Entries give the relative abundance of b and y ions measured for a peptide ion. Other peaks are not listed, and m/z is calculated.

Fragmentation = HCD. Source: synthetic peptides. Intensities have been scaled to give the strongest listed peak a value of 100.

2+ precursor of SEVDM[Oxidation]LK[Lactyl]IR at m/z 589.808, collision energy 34
175.119 74 y1
217.082 100 b2
288.203 37 y2
316.150 7 b3
374.723 6 y5++
481.771 6 y7++
488.319 30 y3
546.292 7 y8++
601.403 28 y4
748.439 22 y5
863.466 62 y6
962.534 36 y7

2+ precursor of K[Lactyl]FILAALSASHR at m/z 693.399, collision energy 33
175.119 38 y1
312.178 4 y2
348.192 71 b2
461.276 57 b3
470.247 9 y4
557.279 28 y5
574.360 8 b4
670.363 31 y6
716.434 5 b6
741.400 58 y7
812.437 94 y8
925.521 100 y9
1038.605 81 y10
1185.674 11 y11

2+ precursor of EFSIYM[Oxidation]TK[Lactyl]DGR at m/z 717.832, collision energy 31
175.119 32 y1
232.140 61 y2
277.118 27 b2
324.669 1 y5++
347.167 33 y3
364.150 30 b3
398.187 4 y6++
477.234 3 b4
479.719 20 y7++
536.261 2 y8++
547.283 18 y4
579.777 1 y9++
630.776 1 b10++
648.331 70 y5
787.333 1 b6
795.367 56 y6
958.430 100 y7
1071.514 13 y8
1158.546 30 y9
1260.545 1 b10

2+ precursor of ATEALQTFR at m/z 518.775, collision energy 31
173.092 63 b2
175.119 99 y1
276.150 27 y4++
302.135 47 b3
322.187 28 y2
332.692 4 y5++
368.211 3 y6++
373.172 12 b4
423.235 54 y3
483.256 13 y8++
551.294 77 y4
664.378 61 y5
715.362 2 b7
735.415 100 y6
864.457 74 y7
965.505 6 y8

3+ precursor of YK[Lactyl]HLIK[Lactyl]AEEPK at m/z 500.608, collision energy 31
147.113 33 y1
244.166 100 y2
251.126 1 b3++
287.148 1 y5++
364.187 7 b2
373.208 11 y3
387.206 32 y6++
443.748 10 y7++
464.269 6 b6++
502.251 28 y4
564.308 11 b8++
568.819 8 y9++
573.288 48 y5
614.330 44 b4
668.877 14 y10++
727.414 22 b5
773.404 48 y6
886.488 10 y7
927.530 4 b6
998.567 3 b7
999.572 8 y8
1127.609 4 b8
1256.652 1 b9

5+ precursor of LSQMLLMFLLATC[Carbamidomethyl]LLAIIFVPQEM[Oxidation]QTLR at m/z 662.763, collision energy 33
175.119 80 y1
201.123 100 b2
329.182 23 b3
632.821 88 y10++
664.345 66 y5
781.424 74 y13++
1018.499 26 y8
1077.583 27 b9

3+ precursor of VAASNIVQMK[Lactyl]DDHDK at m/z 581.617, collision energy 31
147.113 61 y1
171.113 60 b2
200.103 3 y3++
242.150 8 b3
262.140 17 y2
329.182 100 b4
399.199 18 y3
443.225 14 b5
556.309 7 b6
557.800 2 b10++
594.272 6 y9++
615.313 5 b11++
629.253 8 y5
650.814 4 y10++
707.835 5 y11++
786.870 6 y13++
822.388 4 y14++
829.369 13 y6
960.409 6 y7
1088.468 17 y8
1187.536 12 y9
1414.663 2 y11

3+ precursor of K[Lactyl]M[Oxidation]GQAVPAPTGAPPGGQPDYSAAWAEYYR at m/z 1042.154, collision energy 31
175.119 10 y1
338.182 1 y2
348.159 1 b2
352.176 1 b6++
405.180 2 b3
436.221 1 b8++
444.206 1 y6++
501.246 4 y3
515.243 1 y8++
533.239 5 b4
535.271 1 b10++
604.276 5 b5
630.288 4 y4
640.291 1 y10++
647.827 2 b13++
701.325 11 y5
703.344 30 b6
746.331 9 y12++
817.404 1 b17++
871.434 13 b8
887.405 10 y6
915.908 2 y16++
958.442 4 y7
964.434 100 y17++
999.953 2 y18++
1029.479 4 y8
1116.511 2 y9
1127.514 6 y21++
1163.032 1 y22++
1197.593 14 b12
1211.559 1 y23++
1212.568 6 b24++
1261.093 1 y24++
1279.574 4 y10
1296.611 1 y25++
1394.601 1 y11
1491.654 19 y12
1619.713 1 y13
1676.734 1 y14
1830.808 2 y16
1927.861 3 y17

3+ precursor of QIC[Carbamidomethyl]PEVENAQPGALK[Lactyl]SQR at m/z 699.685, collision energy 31
175.119 11 y1
242.150 3 b2
303.178 3 y2
390.210 10 y3
464.764 42 y8++
590.326 4 y4
621.333 1 y11++
628.276 1 b5
703.410 5 y5
774.447 3 y6
831.468 17 y7
897.938 1 b16++
928.521 100 y8
970.430 1 b8
1056.580 3 y9
1127.617 1 y10
1241.660 1 y11

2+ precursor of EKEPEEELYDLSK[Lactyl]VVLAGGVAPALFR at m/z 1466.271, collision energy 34
175.119 53 y1
258.145 17 b2
387.187 35 b3
603.361 68 y5
613.283 9 b5
674.398 40 y6
773.467 18 y7
830.488 12 y8
887.510 88 y9
958.547 83 y10
1071.631 100 y11
1170.699 76 y12
1269.768 61 y13
1469.884 22 y14
1556.916 61 y15
1670.000 22 y16
1785.027 25 y17
1948.090 19 y18

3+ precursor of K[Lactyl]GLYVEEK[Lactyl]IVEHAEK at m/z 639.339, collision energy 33
147.113 38 y1
258.145 69 b2
276.155 15 y2
347.193 18 y3
356.685 11 y6++
371.229 81 b3
484.251 51 y4
534.292 32 b4
613.294 48 y5
633.361 15 b5
642.328 9 y10++
691.862 14 y11++
712.362 100 y6
762.403 15 b6
773.393 21 y12++
825.446 84 y7
829.935 7 y13++
858.446 8 y14++
891.446 23 b7
1025.563 33 y8
1091.562 9 b8
1154.605 21 y9
1283.648 29 y10
1382.716 11 y11

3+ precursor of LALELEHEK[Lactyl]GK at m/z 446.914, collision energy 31
147.113 29 y1
185.128 18 b2
204.134 100 y2
267.150 1 y4++
298.213 1 b3
335.680 2 y5++
400.201 2 y6++
404.250 4 y3
456.743 7 y7++
521.264 12 y8++
533.293 2 y4
577.806 19 y9++
613.325 12 y10++
670.352 8 y5
799.394 5 y6
912.479 4 y7
1041.521 3 y8